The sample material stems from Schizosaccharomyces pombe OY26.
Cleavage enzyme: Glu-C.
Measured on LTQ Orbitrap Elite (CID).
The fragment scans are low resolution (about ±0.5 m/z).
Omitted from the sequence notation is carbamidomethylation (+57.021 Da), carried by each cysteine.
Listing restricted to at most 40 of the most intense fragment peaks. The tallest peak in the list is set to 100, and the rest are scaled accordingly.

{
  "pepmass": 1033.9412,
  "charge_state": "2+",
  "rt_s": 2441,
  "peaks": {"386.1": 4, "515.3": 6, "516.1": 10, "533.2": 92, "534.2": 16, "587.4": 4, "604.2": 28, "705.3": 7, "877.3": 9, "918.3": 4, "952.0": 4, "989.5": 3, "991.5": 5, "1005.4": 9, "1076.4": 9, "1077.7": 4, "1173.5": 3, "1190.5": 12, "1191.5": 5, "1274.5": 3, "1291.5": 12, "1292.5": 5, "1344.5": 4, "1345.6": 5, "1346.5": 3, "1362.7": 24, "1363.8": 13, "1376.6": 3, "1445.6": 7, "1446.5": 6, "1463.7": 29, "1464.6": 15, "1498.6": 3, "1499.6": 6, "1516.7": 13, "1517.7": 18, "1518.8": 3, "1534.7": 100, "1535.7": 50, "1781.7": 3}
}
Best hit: SAKGSSDENEANTATAPSSNE, probability 90%
Monoisotopic mass: 2065.8672 Da
Intensity explained: 91%
Cleavages seen: 7 of 20
Taxon: Schizosaccharomyces pombe
Order taken from the database: S1-E10, P17-E21
Assigned peaks:
ion	m/z
y5-H2O	515.3
y5-NH3	516.1
y5	533.2
y5 isotope	534.2
y6	604.2
y7	705.3
y9	877.3
y10	991.5
b10	1005.4
b11	1076.4
b12	1190.5
b13-NH3	1274.5
b13	1291.5
b13 isotope	1292.5
b14-H2O	1344.5
b14-NH3	1345.6
b14-NH3 isotope	1346.5
b14	1362.7
b14 isotope	1363.8
b15-H2O	1445.6
b15	1463.7
b15 isotope	1464.6
b16-H2O	1516.7
b16-NH3	1517.7
b16-NH3 isotope	1518.8
b16	1534.7
b16 isotope	1535.7